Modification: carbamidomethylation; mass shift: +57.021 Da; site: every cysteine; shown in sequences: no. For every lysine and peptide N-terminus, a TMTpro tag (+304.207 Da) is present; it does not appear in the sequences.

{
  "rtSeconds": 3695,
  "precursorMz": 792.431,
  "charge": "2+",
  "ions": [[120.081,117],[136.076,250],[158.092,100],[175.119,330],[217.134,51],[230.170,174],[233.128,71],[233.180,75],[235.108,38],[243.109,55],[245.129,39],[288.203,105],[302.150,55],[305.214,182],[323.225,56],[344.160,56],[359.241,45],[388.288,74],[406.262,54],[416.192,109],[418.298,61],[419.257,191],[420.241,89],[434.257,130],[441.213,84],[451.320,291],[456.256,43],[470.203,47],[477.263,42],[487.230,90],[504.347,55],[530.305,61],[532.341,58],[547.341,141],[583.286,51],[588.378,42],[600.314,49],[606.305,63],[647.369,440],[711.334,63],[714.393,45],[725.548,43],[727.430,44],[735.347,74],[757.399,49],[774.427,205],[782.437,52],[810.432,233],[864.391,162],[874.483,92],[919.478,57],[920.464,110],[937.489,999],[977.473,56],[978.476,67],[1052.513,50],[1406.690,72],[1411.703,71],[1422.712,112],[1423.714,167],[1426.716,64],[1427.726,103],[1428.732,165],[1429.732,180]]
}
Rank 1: NLDYPFGNALR
Conf.: 99%
Other candidates: none close
PTMs: only the fixed ones
Chemical formula: C66[13C]7H111N17[15N]2O20
Calculated monoisotopic mass: 1582.8428 Da
Explained intensity: 56%
Backbone bonds with an ion: 8 of 10
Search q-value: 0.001
Observed mass: 1582.847 Da
Annotated peaks: 120.081 -> imm(F); 136.076 -> imm(Y); 158.092 -> y1-NH3; 175.119 -> y1; 217.134 -> PF-CO internal; 243.109 -> GNA internal; 245.129 -> PF internal; 288.203 -> y2; 302.150 -> PFG internal; 305.214 -> cleaved tag; 359.241 -> y3; 416.192 -> PFGN internal; 419.257 -> b1; 456.256 -> y4-NH3; 487.230 -> PFGNA internal; 504.347 -> a2; 530.305 -> y5; 532.341 -> b2; 600.314 -> PFGNAL internal; 647.369 -> b3; 757.399 -> y7-NH3; 774.427 -> y7; 782.437 -> a4; 810.432 -> b4; 920.464 -> y8-NH3; 937.489 -> y8; 1052.513 -> y9
Likely interfering peptide: DGEEEIVYAVDFNHK, 3+, precursor 791.75. Ions: 451.320 -> y1; 477.263 -> b2; 588.378 -> y2; 606.305 -> b3; 735.347 -> b4; 864.391 -> b5; 977.473 -> b6

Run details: organism=Rattus norvegicus. Recorded for this sample: material: whole brain. The protease here was trypsin. Note that the data were acquired on Orbitrap Fusion with HCD fragmentation.